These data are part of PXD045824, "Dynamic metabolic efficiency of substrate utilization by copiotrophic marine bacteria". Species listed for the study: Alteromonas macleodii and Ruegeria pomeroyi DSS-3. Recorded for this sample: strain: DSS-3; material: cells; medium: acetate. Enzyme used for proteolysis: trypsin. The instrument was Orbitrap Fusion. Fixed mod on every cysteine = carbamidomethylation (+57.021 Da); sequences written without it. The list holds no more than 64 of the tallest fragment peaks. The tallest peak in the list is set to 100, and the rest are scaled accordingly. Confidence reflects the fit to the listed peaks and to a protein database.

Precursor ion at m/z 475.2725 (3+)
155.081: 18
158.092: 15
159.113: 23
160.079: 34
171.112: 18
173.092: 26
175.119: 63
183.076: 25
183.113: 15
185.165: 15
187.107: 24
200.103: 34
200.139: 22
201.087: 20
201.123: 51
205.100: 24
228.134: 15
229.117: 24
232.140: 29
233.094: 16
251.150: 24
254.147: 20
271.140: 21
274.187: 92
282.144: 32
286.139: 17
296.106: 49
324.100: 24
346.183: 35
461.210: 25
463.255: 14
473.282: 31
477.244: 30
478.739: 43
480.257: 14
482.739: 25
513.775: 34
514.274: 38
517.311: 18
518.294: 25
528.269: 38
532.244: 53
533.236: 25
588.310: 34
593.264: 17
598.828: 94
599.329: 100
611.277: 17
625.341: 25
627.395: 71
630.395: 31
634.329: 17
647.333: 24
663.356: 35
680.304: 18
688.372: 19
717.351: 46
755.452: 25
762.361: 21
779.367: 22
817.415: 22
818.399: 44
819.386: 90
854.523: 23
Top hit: EAVAAQVQPVRGAK
ID confidence: good, 90%
Modified residues: none | Elemental formula: C61H106N20O19 | Calculated mass: 1422.7943 Da | Matched intensity: 15% | Bonds covered: 4 of 13 | Protein: Uncharacterized protein (SPO2084, Q5LRP1) | Location: 131-144 | Taxon: Ruegeria pomeroyi | Observed mass: 1422.796 Da | Residues whose order the peaks leave open: E1-A2, V3-Q6, P9-K14
Peak labels: y6 = 627.395, y2-NH3 = 201.123, b3-H2O = 282.144, a2 = 173.092, y7 = 755.452, b2-H2O = 183.076, y8 = 854.523, y2-H2O = 200.139, b2 = 201.087